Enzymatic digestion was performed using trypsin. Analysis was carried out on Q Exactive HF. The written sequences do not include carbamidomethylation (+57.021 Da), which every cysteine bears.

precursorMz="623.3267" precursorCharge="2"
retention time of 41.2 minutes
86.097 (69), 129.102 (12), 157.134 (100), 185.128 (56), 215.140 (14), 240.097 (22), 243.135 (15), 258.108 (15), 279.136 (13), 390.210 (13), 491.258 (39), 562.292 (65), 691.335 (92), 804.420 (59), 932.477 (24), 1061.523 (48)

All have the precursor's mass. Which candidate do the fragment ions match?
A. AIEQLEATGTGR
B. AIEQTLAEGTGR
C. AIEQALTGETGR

Pick A, AIEQLEATGTGR.

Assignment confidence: 0.99
Assigned peaks: a2 157.134 | y7 691.335 | immonium L/I 86.097 | y6 562.292 | y8 804.420 | b2 185.128 | y10 1061.523 | y5 491.258 | y9 932.477 | int. EQ-H2O 240.097 | int. EQ 258.108 | int. IE 243.135 | int. IE-CO 215.140 | y4 390.210